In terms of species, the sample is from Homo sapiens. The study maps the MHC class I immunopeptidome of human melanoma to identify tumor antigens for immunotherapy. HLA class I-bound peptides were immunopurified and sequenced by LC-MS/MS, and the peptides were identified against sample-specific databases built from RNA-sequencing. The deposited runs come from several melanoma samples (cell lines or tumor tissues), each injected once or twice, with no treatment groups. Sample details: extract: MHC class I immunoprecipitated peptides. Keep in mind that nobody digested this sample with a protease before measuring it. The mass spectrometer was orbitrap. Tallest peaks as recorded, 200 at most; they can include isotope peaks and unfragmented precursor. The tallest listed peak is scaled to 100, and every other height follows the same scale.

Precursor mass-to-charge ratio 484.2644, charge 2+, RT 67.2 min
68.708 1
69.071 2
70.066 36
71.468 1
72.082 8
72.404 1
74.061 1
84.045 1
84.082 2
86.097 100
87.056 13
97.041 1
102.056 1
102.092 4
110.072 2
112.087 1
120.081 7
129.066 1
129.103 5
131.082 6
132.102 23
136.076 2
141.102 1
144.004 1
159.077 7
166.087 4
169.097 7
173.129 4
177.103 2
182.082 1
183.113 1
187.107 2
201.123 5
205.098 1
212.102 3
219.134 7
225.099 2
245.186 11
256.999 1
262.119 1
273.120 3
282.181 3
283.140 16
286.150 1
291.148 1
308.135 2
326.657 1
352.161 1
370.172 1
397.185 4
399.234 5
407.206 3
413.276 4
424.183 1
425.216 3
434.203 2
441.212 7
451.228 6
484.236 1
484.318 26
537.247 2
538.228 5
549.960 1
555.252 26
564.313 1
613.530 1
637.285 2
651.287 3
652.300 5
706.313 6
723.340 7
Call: SANPANPAIL, probability 99%
Modified residues: none
Molecular formula: C42H70N12O14
Theoretical neutral mass: 966.5134 Da
Bond coverage: 8 of 9
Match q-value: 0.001
Protein: Syntenin-1 (SDCBP, O00560)
Residues: 23-32
Taxon: Homo sapiens
Identified fragments:
- 86.097: immonium L/I
- 70.066: immonium P
- 555.252: b6
- 132.102: y1
- 283.140: internal-ANP
- 87.056: immonium N
- 245.186: y2
- 441.212: b5
- 169.097: internal-PA
- 723.340: b8
- 159.077: b2
- 706.313: b8-17
- 131.082: a2
- 451.228: internal-PANPA
- 538.228: b6-17
- 652.300: b7
- 397.185: internal-NPAN
- 413.276: y4
- 212.102: internal-NP
- 273.120: b3
- 282.181: internal-PAI
- 537.247: b6-18
- 424.183: b5-17
- 564.313: internal-PANPAI
- 141.102: internal-PA-28
- 352.161: b4-18
- 370.172: b4